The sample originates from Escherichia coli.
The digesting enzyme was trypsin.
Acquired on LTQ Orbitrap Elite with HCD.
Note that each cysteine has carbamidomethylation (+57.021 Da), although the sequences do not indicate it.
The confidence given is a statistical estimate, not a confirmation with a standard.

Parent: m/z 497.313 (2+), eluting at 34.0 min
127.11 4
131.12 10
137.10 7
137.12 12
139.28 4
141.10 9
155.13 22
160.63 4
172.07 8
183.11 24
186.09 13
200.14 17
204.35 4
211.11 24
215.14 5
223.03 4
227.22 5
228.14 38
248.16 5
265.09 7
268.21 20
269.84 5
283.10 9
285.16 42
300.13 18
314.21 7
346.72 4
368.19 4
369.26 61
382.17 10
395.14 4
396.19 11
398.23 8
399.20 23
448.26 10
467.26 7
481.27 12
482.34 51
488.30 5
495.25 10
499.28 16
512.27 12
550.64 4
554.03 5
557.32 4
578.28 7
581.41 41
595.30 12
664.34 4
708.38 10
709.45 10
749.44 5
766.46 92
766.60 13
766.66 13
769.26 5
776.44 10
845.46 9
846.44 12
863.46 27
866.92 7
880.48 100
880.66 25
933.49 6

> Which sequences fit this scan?
INGQVITIK(+8.01)
Assignment confidence: 99%

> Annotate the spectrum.
369.26,y3
482.34,y4
285.16,b3
581.41,y5
228.14,b2
211.11,b2-NH3
399.20,int. NGQV
155.13,y1
268.21,y2
300.13,int. NGQ
200.14,a2
137.12,y1-H2O
396.19,b4-NH3
398.23,int. GQVI
314.21,int. VIT

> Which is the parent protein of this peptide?
Large ribosomal subunit protein uL6 (rplF, P0AG57), residues 19 to 27.

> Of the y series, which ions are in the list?
y1, y2, y3, y4 and y5.